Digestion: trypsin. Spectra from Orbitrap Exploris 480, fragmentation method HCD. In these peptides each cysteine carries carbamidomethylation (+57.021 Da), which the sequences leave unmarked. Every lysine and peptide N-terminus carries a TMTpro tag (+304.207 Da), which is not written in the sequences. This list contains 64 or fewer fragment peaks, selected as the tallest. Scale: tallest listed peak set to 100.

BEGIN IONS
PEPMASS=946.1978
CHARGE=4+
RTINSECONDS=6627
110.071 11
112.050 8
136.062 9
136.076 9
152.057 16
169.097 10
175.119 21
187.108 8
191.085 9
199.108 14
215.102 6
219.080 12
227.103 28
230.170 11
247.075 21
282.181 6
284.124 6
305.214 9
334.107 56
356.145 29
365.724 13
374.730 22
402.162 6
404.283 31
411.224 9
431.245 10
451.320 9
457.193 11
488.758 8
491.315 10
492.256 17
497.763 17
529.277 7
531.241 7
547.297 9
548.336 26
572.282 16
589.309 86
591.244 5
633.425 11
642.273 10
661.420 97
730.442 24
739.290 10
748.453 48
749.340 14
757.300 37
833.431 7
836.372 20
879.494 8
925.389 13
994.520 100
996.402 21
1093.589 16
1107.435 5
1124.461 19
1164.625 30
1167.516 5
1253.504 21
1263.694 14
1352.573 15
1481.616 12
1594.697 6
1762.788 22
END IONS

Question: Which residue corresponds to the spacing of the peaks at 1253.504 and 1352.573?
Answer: The distance between the peaks is 99.069, which fits the residue mass of valine (V), 99.068.

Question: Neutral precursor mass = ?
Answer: (m/z − 1.00728) × 4 = 3780.762 Da.

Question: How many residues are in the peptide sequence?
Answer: 32 residues long.

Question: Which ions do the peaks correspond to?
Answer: 175.119 (y1+), 492.256 (y4+), 589.309 (y5+), 749.340 (y6+), 836.372 (y7+), 996.402 (y8+), 1124.461 (y9+), 1253.504 (y10+), 1352.573 (y11+), 1481.616 (y12+), 1594.697 (y13+), 1762.788 (y15+), 404.283 (b1+), 491.315 (b2+), 548.336 (b3+), 661.420 (b4+), 748.453 (b5+), 879.494 (b6+), 994.520 (b7+), 1093.589 (b8+), 1164.625 (b9+), 1263.694 (b10+), 572.282 (y5-NH3+), 1107.435 (y9-NH3+), 730.442 (b5-H2O+), 633.425 (a4+), 169.097 (PA internal), 187.108 (DV-CO internal), 191.085 (SM-CO internal), 199.108 (PE-CO internal), 215.102 (DV internal), 219.080 (SM internal), 227.103 (PE internal), 247.075 (MD internal), 282.181 (PAL internal), 284.124 (DPA internal), 334.107 (SMD internal), 356.145 (PEE internal), 402.162 (TGQD internal), 411.224 (PALE internal), 457.193 (PEET internal), 642.273 (PEETGQ internal), 136.076 (imm. Y), 305.214 (tag ion)

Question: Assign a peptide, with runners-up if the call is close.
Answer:
  VSGISMDVAVPEETGQDPALEVEQCSCPPGYR | 0.99

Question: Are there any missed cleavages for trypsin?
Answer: Zero.

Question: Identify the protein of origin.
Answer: Basement membrane-specific heparan sulfate proteoglycan core protein (HSPG2, P98160), residues 1102 to 1133.

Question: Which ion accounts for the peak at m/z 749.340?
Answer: That peak, m/z 749.340, is y6+: the last 6 residues (CPPGYR), charge 1+.